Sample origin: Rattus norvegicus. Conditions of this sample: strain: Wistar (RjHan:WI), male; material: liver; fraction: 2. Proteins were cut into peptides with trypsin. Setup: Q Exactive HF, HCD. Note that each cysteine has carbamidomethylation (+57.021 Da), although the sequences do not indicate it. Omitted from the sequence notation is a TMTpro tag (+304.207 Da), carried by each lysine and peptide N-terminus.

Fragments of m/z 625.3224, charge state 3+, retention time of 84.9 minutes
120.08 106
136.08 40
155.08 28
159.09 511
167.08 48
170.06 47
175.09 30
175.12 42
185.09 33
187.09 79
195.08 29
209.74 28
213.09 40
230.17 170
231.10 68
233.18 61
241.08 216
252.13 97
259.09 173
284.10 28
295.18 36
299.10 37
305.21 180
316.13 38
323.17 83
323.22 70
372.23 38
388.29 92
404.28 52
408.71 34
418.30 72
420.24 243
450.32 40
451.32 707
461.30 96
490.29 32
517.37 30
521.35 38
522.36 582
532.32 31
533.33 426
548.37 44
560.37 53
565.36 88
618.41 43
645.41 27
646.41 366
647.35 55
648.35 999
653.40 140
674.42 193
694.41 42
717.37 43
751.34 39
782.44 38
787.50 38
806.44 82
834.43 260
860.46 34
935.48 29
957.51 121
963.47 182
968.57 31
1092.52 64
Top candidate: DLDWEEEMAK
How sure: secure, 99%
Calculated monoisotopic mass: 1872.9425 Da
Precursor error: +1.6 ppm
Matched intensity: 63%
Protein: Acyl-CoA synthetase short-chain family member 3, mitochondrial (Acss3, A0A0G2K047)
Species: Rattus norvegicus
Stretches of unproven order: none
Matched peaks:
- Imm-W, 159.09
- EE-CO internal, 231.10
- EE-H2O internal, 241.08
- EE internal, 259.09
- cleaved tag, 305.21
- WE internal, 316.13
- b1, 420.24
- y1, 451.32
- y2, 522.36
- b2, 533.33
- b3, 648.35
- y3, 653.40
- y4, 782.44
- a4, 806.44
- b4, 834.43
- a5, 935.48
- b5, 963.47
- b6, 1092.52